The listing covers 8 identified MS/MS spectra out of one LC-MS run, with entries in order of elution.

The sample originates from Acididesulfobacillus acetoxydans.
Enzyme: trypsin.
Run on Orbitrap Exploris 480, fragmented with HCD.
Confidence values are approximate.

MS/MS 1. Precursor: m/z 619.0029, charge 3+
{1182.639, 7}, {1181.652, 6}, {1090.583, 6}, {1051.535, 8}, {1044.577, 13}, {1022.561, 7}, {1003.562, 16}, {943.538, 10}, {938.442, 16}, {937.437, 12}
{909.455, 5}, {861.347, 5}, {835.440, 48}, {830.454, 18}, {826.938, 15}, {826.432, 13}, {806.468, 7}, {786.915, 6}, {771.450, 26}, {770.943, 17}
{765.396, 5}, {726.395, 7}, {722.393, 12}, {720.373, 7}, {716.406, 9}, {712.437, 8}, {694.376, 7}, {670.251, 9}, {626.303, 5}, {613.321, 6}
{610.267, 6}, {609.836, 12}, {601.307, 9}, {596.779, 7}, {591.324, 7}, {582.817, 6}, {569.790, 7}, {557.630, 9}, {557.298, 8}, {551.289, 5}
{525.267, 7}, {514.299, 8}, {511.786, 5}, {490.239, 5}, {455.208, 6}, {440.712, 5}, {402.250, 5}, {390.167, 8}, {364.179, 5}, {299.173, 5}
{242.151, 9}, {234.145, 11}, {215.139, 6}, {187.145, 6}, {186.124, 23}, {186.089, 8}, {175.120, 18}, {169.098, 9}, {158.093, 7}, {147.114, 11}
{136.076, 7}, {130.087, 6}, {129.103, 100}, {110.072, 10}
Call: GKPEYVHTLNGSGLAVGR (99%)
Bonds covered: 10 of 17
Ions assigned:
m/z 110.072: imm. H
m/z 136.076: imm. Y
m/z 158.093: y(1)-NH3
m/z 169.098: b(2)-NH3
m/z 175.120: y(1)
m/z 186.124: b(2)
m/z 242.151: internal GLA
m/z 390.167: internal PEY
m/z 402.250: y(4)
m/z 557.298: y(16)+++
m/z 557.630: y(16)+++ isotope
m/z 582.817: y(12)-NH3++
m/z 591.324: y(12)++
m/z 613.321: precursor-NH3+++
m/z 716.406: y(8)
m/z 722.393: y(14)++
m/z 786.915: y(15)++
m/z 826.432: y(16)-H2O++
m/z 826.938: y(16)-NH3++
m/z 830.454: y(9)
m/z 835.440: y(16)++
m/z 943.538: y(10)
m/z 1044.577: y(11)
m/z 1181.652: y(12)

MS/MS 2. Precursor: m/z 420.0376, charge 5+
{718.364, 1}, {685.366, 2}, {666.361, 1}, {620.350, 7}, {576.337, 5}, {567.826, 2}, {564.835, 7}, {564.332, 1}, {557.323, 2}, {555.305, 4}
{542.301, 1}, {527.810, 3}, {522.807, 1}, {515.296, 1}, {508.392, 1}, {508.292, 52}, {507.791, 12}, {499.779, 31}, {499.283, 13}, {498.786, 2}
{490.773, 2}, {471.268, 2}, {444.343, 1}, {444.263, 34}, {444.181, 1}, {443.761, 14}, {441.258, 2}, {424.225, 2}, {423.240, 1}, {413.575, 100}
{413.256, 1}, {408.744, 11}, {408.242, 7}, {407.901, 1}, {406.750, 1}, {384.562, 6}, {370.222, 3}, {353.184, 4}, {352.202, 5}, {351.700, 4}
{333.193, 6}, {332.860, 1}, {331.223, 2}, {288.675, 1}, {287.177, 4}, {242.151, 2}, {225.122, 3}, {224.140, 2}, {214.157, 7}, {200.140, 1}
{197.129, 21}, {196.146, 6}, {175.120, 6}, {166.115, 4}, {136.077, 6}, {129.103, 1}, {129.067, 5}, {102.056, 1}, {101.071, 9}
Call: RVGGANYQVPIEVRPERR (90%)
Bonds covered: 11 of 17
Ions assigned:
m/z 101.071: imm. Q
m/z 102.056: imm. E
m/z 136.077: imm. Y
m/z 166.115: y(2)++
m/z 175.120: y(1)
m/z 331.223: y(2)
m/z 370.222: b(4)
m/z 384.562: y(9)+++
m/z 406.750: y(6)++
m/z 423.240: b(5)-H2O
m/z 424.225: b(5)-NH3
m/z 441.258: b(5)
m/z 471.268: y(7)++
m/z 527.810: y(8)++
m/z 555.305: b(6)
m/z 557.323: y(4)
m/z 567.826: y(9)-NH3++
m/z 576.337: y(9)++
m/z 718.364: b(7)

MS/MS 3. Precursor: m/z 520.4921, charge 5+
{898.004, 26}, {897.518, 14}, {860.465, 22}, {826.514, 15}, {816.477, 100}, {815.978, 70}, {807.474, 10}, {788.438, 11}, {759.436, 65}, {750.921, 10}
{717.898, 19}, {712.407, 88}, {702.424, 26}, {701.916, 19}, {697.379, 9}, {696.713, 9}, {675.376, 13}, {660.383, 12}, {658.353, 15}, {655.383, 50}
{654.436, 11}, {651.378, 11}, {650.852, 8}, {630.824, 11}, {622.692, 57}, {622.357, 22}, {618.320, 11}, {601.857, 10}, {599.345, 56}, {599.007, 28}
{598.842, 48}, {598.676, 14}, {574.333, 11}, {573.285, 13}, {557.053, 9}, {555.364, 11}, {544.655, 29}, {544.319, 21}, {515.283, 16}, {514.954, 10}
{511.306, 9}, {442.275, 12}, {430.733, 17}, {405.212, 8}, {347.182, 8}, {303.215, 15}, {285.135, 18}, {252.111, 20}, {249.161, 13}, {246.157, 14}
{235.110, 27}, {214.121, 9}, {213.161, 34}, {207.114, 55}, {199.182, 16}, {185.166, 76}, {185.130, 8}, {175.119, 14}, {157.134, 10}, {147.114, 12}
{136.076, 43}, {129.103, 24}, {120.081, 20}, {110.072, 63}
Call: LLFHPQTGKLYGGQVVGQTGVDKR (90%)
Bonds covered: 8 of 23
Ions assigned:
m/z 110.072: imm. H
m/z 120.081: imm. F
m/z 136.076: imm. Y
m/z 175.119: y(1)
m/z 199.182: a(2)
m/z 303.215: y(2)
m/z 430.733: y(8)++
m/z 511.306: b(4)
m/z 574.333: y(5)
m/z 599.345: b(17)+++
m/z 650.852: y(13)++
m/z 658.353: y(6)-NH3
m/z 675.376: y(6)
m/z 696.713: y(20)+++
m/z 860.465: y(8)

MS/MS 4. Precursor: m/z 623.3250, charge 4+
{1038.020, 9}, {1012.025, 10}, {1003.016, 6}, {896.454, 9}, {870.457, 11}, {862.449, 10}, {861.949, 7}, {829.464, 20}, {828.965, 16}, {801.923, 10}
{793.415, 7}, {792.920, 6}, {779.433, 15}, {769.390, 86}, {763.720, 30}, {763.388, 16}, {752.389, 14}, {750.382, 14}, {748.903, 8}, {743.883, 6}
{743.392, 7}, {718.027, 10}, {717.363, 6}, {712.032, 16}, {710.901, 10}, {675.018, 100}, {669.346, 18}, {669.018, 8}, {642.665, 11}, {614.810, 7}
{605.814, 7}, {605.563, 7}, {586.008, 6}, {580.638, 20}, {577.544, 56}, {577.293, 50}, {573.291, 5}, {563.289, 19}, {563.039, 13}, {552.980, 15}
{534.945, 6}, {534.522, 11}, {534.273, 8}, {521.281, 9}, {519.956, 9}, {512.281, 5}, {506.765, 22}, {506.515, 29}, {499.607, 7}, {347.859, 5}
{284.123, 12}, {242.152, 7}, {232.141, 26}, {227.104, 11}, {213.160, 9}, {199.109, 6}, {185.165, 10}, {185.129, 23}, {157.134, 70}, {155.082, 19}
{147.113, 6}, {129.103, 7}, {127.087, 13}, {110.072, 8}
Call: ALGPEPWHVAYVEPSRRPTDGR (90%)
Bonds covered: 11 of 21
Ions assigned:
m/z 110.072: imm. H
m/z 127.087: internal GP-CO
m/z 155.082: internal GP
m/z 157.134: a(2)
m/z 185.129: b(2)
m/z 199.109: internal PT
m/z 227.104: internal PE
m/z 232.141: y(2)
m/z 242.152: b(3)
m/z 284.123: internal GPE
m/z 347.859: y(9)+++
m/z 512.281: y(9)-H2O++
m/z 521.281: y(9)++
m/z 563.039: y(19)++++
m/z 563.289: y(19)++++ isotope
m/z 577.293: y(10)-NH3++
m/z 580.638: y(15)+++
m/z 605.563: y(21)++++
m/z 605.814: y(21)++++ isotope
m/z 642.665: y(16)+++
m/z 675.018: y(17)+++
m/z 718.027: y(18)+++
m/z 743.392: y(13)-H2O++
m/z 743.883: y(13)-NH3++
m/z 750.382: y(19)+++
m/z 752.389: y(13)++
m/z 769.390: y(20)+++
m/z 792.920: y(14)-H2O++
m/z 793.415: y(14)-NH3++
m/z 801.923: y(14)++
m/z 861.949: y(15)-NH3++
m/z 862.449: y(15)-NH3++ isotope
m/z 870.457: y(15)++
m/z 1003.016: y(17)-H2O++
m/z 1012.025: y(17)++

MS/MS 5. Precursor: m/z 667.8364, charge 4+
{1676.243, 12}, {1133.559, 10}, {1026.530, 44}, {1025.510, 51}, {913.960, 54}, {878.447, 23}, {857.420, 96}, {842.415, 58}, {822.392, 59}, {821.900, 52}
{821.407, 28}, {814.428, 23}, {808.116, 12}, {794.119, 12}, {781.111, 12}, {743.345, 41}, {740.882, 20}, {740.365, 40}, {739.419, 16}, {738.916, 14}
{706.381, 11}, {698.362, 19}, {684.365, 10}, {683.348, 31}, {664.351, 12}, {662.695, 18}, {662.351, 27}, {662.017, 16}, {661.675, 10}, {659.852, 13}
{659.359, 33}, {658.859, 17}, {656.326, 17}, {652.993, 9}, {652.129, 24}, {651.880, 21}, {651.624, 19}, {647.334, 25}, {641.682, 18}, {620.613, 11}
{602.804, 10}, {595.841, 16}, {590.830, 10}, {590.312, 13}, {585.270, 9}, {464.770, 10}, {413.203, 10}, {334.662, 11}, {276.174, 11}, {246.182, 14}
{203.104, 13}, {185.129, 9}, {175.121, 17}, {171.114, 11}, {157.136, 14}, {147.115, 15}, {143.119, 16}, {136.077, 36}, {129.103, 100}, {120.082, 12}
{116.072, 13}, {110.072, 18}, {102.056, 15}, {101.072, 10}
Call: RQGENTGVLAYNGELYNTEDLRR (90%)
Bonds covered: 10 of 22
Ions assigned:
m/z 101.072: imm. Q
m/z 102.056: imm. E
m/z 136.077: imm. Y
m/z 175.121: y(1)
m/z 334.662: b(6)-H2O++
m/z 413.203: b(8)-NH3++
m/z 585.270: b(5)
m/z 590.312: y(9)++
m/z 661.675: y(17)+++
m/z 683.348: y(11)++
m/z 740.365: y(12)++
m/z 743.345: b(7)
m/z 821.900: y(13)++
m/z 842.415: b(8)
m/z 857.420: y(14)++
m/z 913.960: y(15)++
m/z 1026.530: b(10)

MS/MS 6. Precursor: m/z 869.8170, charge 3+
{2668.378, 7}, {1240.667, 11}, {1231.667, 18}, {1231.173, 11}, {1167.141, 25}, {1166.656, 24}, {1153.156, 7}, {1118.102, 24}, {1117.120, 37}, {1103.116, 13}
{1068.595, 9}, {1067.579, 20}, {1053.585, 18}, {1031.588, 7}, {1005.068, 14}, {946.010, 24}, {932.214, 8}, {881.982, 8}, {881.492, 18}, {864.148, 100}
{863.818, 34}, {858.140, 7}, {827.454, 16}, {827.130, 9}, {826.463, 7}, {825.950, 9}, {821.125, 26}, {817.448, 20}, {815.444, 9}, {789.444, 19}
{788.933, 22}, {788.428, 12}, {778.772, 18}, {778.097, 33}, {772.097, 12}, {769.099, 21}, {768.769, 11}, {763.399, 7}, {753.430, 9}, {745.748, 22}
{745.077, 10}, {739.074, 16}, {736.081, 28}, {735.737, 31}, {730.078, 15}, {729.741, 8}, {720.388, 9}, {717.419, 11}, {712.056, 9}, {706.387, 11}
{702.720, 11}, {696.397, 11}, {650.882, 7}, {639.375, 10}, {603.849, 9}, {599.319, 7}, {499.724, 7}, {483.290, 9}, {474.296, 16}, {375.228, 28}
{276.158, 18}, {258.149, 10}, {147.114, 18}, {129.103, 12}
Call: RALEEPLRQIANNAGKEGSVVVEK (99%)
Bonds covered: 14 of 23
Ions assigned:
m/z 129.103: y(1)-H2O
m/z 147.114: y(1)
m/z 258.149: y(2)-H2O
m/z 276.158: y(2)
m/z 375.228: y(3)
m/z 474.296: y(4)
m/z 483.290: b(8)++
m/z 599.319: b(5)
m/z 603.849: b(10)++
m/z 639.375: b(11)++
m/z 696.397: b(12)++
m/z 717.419: y(7)
m/z 753.430: b(13)++
m/z 788.933: b(14)++
m/z 817.448: b(15)++
m/z 863.818: precursor-H2O+++
m/z 864.148: precursor-NH3+++
m/z 881.492: b(16)++
m/z 946.010: b(17)++
m/z 1005.068: y(19)++
m/z 1031.588: y(10)
m/z 1067.579: b(20)++
m/z 1117.120: b(21)++
m/z 1166.656: b(22)++
m/z 1231.173: b(23)++
m/z 1231.667: b(23)++ isotope

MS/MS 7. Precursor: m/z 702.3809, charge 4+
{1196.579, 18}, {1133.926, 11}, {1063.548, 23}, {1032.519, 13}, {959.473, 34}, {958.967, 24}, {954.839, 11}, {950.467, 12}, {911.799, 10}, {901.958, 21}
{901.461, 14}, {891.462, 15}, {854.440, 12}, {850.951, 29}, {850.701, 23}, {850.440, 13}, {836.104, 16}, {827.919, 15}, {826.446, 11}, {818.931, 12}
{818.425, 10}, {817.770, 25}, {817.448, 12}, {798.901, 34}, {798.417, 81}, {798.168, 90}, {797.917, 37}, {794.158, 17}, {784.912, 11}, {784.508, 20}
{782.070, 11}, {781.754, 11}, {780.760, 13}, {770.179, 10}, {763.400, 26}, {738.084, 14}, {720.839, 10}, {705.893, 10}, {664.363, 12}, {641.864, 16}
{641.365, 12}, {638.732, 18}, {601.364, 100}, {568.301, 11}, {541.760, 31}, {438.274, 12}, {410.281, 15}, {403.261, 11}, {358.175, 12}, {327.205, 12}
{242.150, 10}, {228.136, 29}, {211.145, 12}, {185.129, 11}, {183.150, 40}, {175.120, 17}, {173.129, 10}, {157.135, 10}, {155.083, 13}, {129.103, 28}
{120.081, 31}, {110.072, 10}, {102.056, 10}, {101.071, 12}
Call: GPIGIPELIDFEDESLETYGKSKLR (90%)
Bonds covered: 11 of 24
Ions assigned:
m/z 102.056: imm. E
m/z 120.081: imm. F
m/z 155.083: b(2)
m/z 175.120: y(1)
m/z 211.145: y(5)+++
m/z 410.281: a(5)
m/z 438.274: b(5)
m/z 641.365: y(11)++
m/z 641.864: y(11)++ isotope
m/z 664.363: b(7)
m/z 705.893: y(12)++
m/z 763.400: y(13)++
m/z 827.919: y(14)++
m/z 901.461: y(15)++
m/z 901.958: y(15)++ isotope
m/z 950.467: y(16)-NH3++
m/z 958.967: y(16)++
m/z 959.473: y(16)++ isotope
m/z 1063.548: y(18)-NH3++

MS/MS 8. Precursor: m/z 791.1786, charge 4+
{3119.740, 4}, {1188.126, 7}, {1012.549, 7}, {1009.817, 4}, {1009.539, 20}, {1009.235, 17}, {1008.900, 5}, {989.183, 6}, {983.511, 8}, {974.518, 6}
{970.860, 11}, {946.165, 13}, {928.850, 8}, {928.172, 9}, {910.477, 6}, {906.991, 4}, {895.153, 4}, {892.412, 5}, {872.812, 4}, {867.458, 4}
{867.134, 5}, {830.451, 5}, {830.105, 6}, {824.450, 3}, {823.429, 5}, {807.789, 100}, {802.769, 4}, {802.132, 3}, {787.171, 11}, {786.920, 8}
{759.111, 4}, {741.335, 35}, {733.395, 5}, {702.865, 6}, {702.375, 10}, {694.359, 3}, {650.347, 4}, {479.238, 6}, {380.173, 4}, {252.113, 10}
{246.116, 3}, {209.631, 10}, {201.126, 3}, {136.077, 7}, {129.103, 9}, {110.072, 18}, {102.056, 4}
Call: HNQVFDPPRELIQAIPGVEFVELDRSR (90%)
Bonds covered: 7 of 26
Ions assigned:
m/z 102.056: imm. E
m/z 110.072: imm. H
m/z 209.631: y(3)++
m/z 252.113: b(2)
m/z 380.173: b(3)
m/z 479.238: b(4)
m/z 702.375: y(12)++
m/z 741.335: b(6)
m/z 786.920: precursor-NH3++++
m/z 787.171: precursor-NH3++++ isotope
m/z 807.789: y(21)+++
m/z 823.429: b(14)++
m/z 895.153: y(23)+++
m/z 928.172: y(24)+++
m/z 970.860: y(25)+++